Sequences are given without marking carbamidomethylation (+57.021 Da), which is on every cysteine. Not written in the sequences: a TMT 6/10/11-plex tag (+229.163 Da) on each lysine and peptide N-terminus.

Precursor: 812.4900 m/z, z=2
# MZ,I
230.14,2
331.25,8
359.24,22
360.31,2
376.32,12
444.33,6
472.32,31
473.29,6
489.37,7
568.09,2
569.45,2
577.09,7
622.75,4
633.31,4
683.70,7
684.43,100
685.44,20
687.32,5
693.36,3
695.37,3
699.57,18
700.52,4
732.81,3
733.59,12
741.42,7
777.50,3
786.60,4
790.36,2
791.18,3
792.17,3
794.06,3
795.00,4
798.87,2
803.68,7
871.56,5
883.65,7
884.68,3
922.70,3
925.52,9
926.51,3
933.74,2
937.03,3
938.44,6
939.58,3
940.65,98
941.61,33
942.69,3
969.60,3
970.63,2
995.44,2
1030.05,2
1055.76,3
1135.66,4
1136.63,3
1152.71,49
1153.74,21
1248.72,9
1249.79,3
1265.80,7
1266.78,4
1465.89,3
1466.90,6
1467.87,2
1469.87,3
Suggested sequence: ELPDGPSPLLK 0.99
Mods: only the fixed ones
Molecular formula: C69[13C]8H128N14[15N]2O21
Precursor error: +0.3 ppm
Matched intensity: 81%
Bond coverage: 9 of 10
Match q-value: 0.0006
Annotation: 376.32 y1, 489.37 y2, 699.57 y4, 786.60 y5, 883.65 y6, 940.65 y7, 1055.76 y8, 1152.71 y9, 1265.80 y10, 359.24 b1, 472.32 b2, 569.45 b3, 684.43 b4, 741.42 b5, 925.52 b7, 1248.72 b10, 922.70 y7-H2O, 331.25 a1, 444.33 a2, 803.68 precursor-H2O 2+, 360.31 b1 iso1, 473.29 b2 iso1, 685.44 b4 iso1, 700.52 y4 iso1, 884.68 y6 iso1, 926.51 b7 iso1, 941.61 y7 iso1, 1153.74 y9 iso1, 1249.79 b10 iso1, 1266.78 y10 iso1

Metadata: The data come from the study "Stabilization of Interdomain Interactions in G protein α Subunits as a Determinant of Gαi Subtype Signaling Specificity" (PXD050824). Material from Homo sapiens was analysed. The peptides result from digestion with trypsin. Instrument and fragmentation method: Orbitrap Fusion, CID. Low-resolution MS/MS; allow 0.5 m/z on fragment masses.